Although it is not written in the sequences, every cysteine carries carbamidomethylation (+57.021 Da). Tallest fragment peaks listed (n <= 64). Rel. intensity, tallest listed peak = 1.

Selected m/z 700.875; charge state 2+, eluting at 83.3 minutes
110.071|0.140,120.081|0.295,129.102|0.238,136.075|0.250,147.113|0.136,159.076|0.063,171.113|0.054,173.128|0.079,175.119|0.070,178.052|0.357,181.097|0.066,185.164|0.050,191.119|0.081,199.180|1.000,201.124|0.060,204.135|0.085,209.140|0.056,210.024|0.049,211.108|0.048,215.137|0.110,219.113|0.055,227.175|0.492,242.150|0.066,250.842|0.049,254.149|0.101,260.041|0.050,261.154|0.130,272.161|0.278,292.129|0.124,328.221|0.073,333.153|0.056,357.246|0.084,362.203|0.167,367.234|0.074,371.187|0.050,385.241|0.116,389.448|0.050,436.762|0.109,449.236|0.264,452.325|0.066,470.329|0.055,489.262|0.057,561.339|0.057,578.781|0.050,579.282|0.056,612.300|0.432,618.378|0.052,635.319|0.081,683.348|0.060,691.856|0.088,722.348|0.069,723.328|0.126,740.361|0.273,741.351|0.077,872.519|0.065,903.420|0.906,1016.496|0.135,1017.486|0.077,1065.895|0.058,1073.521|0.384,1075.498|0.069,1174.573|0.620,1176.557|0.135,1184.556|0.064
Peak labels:
| m/z | ion |
|---|---|
| 147.113 | y1 +K |
| 204.135 | y2 +G |
| 261.154 | y3 +G |
| 362.203 | y4 +T |
| 449.236 | y5 +S |
| 612.300 | y6 +Y |
| 740.361 | y7 +Q |
| 903.420 | y8 +Y |
| 1016.496 | y9 +L |
| 1073.521 | y10 +G |
| 1174.573 | y11 +T |
| 227.175 | b2 +LL |
| 328.221 | b3 +T |
| 385.241 | b4 +G |
| 129.102 | y1-H2O |
| 722.348 | y7-H2O |
| 723.328 | y7-NH3 |
| 578.781 | y11-H2O++ |
| 579.282 | y11-NH3++ |
| 635.319 | y12-H2O++ |
| 367.234 | b4-H2O |
| 199.180 | a2 |
| 357.246 | a4 |
| 691.856 | precursor-H2O++ |
| 159.076 | int(TG) |
| 171.113 | int(GL) |
| 215.137 | int(LT) |
| 254.149 | int(LTG-H2O) |
| 272.161 | int(LTG) |
| 292.129 | int(YQ) |
| 136.075 | imm Y |
Hits:
  LLTGLYQYSTGGK (99%)
PTMs: none
Chemical formula: C64H101N15O20
Theoretical neutral mass: 1399.7347 Da
Matched intensity: 72%
Protein match: serine-type D-Ala-D-Ala carboxypeptidase (BATR1942_09475, A0ABM5LY36)
Position in protein: 209-221
Taxon: Bacillus atrophaeus
Precursor neutral mass: 1399.735 Da
Residues whose order the peaks leave open: none

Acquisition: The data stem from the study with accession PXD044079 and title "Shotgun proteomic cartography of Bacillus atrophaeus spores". The sample derives from Bacillus atrophaeus ATCC 9372. Experimental condition: strain: ATCC 9372; material: spores; extract: SDS-PAGE single band, trypsin digest. Digestion: trypsin. Tandem mass spectra were obtained on Q Exactive HF.